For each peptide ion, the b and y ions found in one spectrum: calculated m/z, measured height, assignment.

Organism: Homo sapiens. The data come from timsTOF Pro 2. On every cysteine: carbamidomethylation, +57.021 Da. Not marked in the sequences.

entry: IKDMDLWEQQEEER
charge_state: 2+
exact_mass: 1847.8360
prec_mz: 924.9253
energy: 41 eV
mzs: [242.186, 690.305, 603.281, 1361.597, 947.406, 304.162, 1159.545, 1246.570, 1133.486, 716.365, 902.444, 1607.664, 562.247, 1031.487, 818.364]
intensities: [1000, 786, 781, 781, 679, 658, 594, 594, 562, 540, 519, 519, 502, 497, 251]
assignment: ["b2", "y5", "b5", "y10", "y7", "y2", "b9", "y9", "y8", "b6", "b7", "y12", "y4", "b8", "y6"]

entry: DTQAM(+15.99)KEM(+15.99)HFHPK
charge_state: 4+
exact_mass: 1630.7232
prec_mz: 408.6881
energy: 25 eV
mzs: [535.266, 528.293, 381.224, 416.178, 665.352, 244.166, 644.302, 1069.525, 941.430]
intensities: [1000, 949, 847, 693, 693, 602, 551, 534, 250]
assignment: ["y8++", "y4", "y3", "b4", "y5", "y2", "y10++", "y8", "y7"]

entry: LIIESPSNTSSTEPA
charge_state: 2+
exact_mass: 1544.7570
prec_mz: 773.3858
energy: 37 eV
mzs: [417.198, 990.437, 854.462, 692.310, 955.509, 469.302, 1042.542, 1359.664, 556.334]
intensities: [1000, 850, 743, 688, 665, 646, 587, 551, 509]
assignment: ["y4", "y10", "b8", "y7", "b9", "b4", "b10", "b13", "b5"]

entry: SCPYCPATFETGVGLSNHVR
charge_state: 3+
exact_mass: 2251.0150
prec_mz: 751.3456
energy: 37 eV
mzs: [441.251, 391.717, 1002.983, 612.321, 954.457, 792.910, 469.762, 725.405, 782.427, 872.925, 508.186, 881.495, 938.517, 1039.564]
intensities: [1000, 959, 941, 802, 712, 662, 635, 631, 522, 504, 396, 387, 383, 279]
assignment: ["y8++", "y7++", "y18++", "y5", "y17++", "y15++", "y9++", "y6", "y7", "y16++", "b4", "y8", "y9", "y10"]

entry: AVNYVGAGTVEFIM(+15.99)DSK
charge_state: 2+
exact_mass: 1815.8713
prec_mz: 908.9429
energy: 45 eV
mzs: [448.219, 285.156, 1270.598, 547.287, 1142.540, 756.360, 496.207, 885.402, 675.346, 609.291, 604.309, 984.471, 732.367, 1085.518, 349.172, 1369.667, 1213.577, 932.484, 234.145, 1208.595, 1321.679, 1061.526, 833.415, 1468.714, 1646.773, 1532.730]
intensities: [1000, 521, 433, 361, 310, 278, 259, 170, 163, 150, 132, 127, 106, 105, 93, 93, 89, 80, 66, 52, 49, 38, 36, 29, 29, 26]
assignment: ["b4", "b3", "y12", "b5", "y10", "y6", "y4", "y7", "b7", "y5", "b6", "y8", "b8", "y9", "y3", "y13", "y11", "b10", "y2", "b12", "b13", "b11", "b9", "b14", "y15", "y14"]

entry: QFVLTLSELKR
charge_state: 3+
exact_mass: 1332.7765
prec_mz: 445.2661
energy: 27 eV
mzs: [423.756, 545.341, 632.373, 375.203, 480.298, 373.232, 529.832, 488.287, 959.588, 745.457]
intensities: [1000, 780, 682, 673, 575, 547, 425, 365, 355, 173]
assignment: ["y7++", "y4", "y5", "b3", "y8++", "y6++", "y9++", "b4", "y8", "y6"]

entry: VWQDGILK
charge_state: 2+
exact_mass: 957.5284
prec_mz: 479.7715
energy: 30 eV
mzs: [545.329, 673.388, 373.281, 430.302, 859.467, 260.197]
intensities: [1000, 940, 667, 632, 564, 432]
assignment: ["y5", "y6", "y3", "y4", "y7", "y2"]

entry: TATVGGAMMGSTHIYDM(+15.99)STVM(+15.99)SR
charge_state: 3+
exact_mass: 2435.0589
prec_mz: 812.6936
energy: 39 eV
mzs: [1032.436, 874.376, 274.140, 939.896, 508.255, 1065.470, 696.334, 1003.926, 808.856, 820.369, 958.397, 843.370]
intensities: [1000, 961, 819, 819, 761, 742, 671, 639, 484, 465, 400, 239]
assignment: ["y19++", "y15++", "b3", "y16++", "y4", "b12", "y6", "y18++", "y14++", "b9", "y8", "y7"]

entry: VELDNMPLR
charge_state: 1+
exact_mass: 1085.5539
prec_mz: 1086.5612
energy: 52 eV
mzs: [516.296, 630.339, 858.450, 385.256, 702.313, 571.272, 912.450]
intensities: [1000, 916, 595, 500, 342, 316, 316]
assignment: ["y4", "y5", "y7", "y3", "b6", "b5", "b8"]

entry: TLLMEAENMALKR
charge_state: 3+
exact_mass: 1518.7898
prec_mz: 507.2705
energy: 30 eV
mzs: [732.419, 596.794, 531.274, 653.336, 487.335, 215.139, 416.298, 588.306, 618.376, 861.461, 1061.541, 932.498]
intensities: [1000, 815, 753, 678, 608, 599, 493, 423, 335, 322, 260, 150]
assignment: ["y6", "y10++", "y9++", "y11++", "y4", "b2", "y3", "b5", "y5", "y7", "y9", "y8"]

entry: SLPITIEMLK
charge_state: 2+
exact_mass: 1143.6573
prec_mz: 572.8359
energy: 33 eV
mzs: [944.549, 734.412, 633.364, 520.280, 512.308, 391.237, 847.496]
intensities: [1000, 883, 667, 311, 275, 147, 114]
assignment: ["y8", "y6", "y5", "y4", "b5", "y3", "y7"]

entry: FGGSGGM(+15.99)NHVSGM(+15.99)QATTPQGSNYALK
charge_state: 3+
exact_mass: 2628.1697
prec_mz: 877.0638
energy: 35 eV
mzs: [489.256, 835.396, 725.796, 349.151, 539.780, 763.369, 626.248, 689.852, 776.319, 752.394, 826.843, 967.910, 1250.638, 1652.679, 977.505, 861.331, 494.297, 695.372, 1213.047, 1078.553, 1141.020, 1068.447, 608.340, 1104.453, 960.399, 1179.600, 880.452, 1450.584, 1251.488]
intensities: [1000, 448, 433, 394, 381, 374, 367, 354, 345, 325, 313, 308, 274, 269, 259, 249, 240, 237, 208, 203, 203, 191, 188, 186, 181, 132, 100, 78, 71]
assignment: ["y9++", "y16++", "b15++", "b4", "y10++", "y14++", "b13++", "y13++", "b16++", "y7", "b17++", "b20++", "y12", "b17", "y9", "b9", "y4", "y6", "y24++", "y10", "y22++", "b22++", "y5", "b12", "b10", "y11", "y8", "b15", "b13"]

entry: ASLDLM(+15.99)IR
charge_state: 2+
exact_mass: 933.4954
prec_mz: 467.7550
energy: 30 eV
mzs: [663.349, 548.323, 288.203, 435.238, 776.433, 387.187, 863.466, 760.391]
intensities: [1000, 323, 273, 231, 167, 146, 120, 86]
assignment: ["y5", "y4", "y2", "y3", "y6", "b4", "y7", "b7"]

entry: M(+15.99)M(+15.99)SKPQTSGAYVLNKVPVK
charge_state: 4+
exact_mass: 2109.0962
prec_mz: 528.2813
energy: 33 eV
mzs: [343.234, 684.440, 442.302, 797.524, 607.763, 526.231, 462.202, 490.712, 295.078, 735.316, 399.266, 448.800, 565.850, 342.724, 1051.455, 637.877, 896.593, 657.297, 530.332, 923.396, 382.110, 752.430, 688.401, 594.361, 570.397, 510.205, 1214.518, 836.364, 980.418]
intensities: [1000, 999, 535, 489, 442, 380, 350, 307, 241, 216, 213, 198, 198, 185, 174, 160, 159, 155, 154, 154, 149, 147, 133, 128, 106, 104, 97, 94, 79]
assignment: ["y3", "y6", "y4", "y7", "b11++", "b10++", "b8++", "b9++", "b2", "b6", "y7++", "y8++", "y10++", "y6++", "b10", "y12++", "y8", "b12++", "y9++", "b8", "b3", "y14++", "y13++", "y11++", "y5", "b4", "b11", "b7", "b9"]